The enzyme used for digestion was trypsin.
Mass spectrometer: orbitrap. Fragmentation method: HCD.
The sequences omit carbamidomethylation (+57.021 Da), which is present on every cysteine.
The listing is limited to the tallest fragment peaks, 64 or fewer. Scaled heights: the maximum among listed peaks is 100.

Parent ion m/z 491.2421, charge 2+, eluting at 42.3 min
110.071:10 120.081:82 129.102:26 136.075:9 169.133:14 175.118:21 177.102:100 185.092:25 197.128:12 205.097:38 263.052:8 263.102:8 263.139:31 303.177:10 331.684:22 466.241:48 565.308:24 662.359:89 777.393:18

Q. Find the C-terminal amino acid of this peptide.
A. R, that is, arginine.

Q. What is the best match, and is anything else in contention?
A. GFDPVYGAR, probability 0.99

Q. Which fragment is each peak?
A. 120.081 [Imm-F], 136.075 [Imm-Y], 169.133 [internal PV-CO], 175.118 [y1+], 177.102 [a2+], 197.128 [internal PV], 205.097 [b2+], 263.102 [internal FD], 263.139 [internal VY], 303.177 [y3+], 331.684 [y6++], 466.241 [y4+], 565.308 [y5+], 662.359 [y6+], 777.393 [y7+]

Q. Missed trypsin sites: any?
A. No site was missed.

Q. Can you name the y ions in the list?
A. y1, y3, y4, y5, y6 and y7.